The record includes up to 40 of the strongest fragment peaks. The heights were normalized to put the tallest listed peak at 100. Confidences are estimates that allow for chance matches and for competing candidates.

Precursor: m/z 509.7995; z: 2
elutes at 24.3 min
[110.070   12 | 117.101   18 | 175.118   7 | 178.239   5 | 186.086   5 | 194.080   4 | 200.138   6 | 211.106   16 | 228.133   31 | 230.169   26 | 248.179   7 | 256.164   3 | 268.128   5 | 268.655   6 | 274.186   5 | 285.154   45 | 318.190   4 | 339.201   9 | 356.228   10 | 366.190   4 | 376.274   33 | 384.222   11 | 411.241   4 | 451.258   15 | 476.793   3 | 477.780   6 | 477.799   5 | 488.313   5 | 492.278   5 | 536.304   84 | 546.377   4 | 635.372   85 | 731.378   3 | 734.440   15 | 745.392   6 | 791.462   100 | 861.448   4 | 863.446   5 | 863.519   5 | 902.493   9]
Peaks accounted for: 186.086 -> internal QG; 200.138 -> a2; 211.106 -> b2-NH3; 228.133 -> b2; 230.169 -> whole tag; 256.164 -> internal GVV; 268.128 -> b3-NH3; 285.154 -> b3; 356.228 -> a4; 376.274 -> y1; 384.222 -> b4; 536.304 -> y2; 635.372 -> y3; 734.440 -> y4; 791.462 -> y5; 902.493 -> y6-NH3
Peptide candidates:
* VQGVVC[+57.0215]K[+229.1629] (confidence 99%)
Elemental formula: C41[13C]4H80N11[15N]O12S
Bonds covered: 5 of 6
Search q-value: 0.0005
Species: Felis catus
Precursor neutral mass: 1017.584 Da
Residues the ladder does not order: V1-Q2

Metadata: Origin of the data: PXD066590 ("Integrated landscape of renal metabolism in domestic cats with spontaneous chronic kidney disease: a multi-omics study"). Organism of origin: Felis catus. Conditions of this sample: material: kidney cortex. Enzyme used for proteolysis: trypsin. The instrument in this experiment was Orbitrap Fusion Lumos.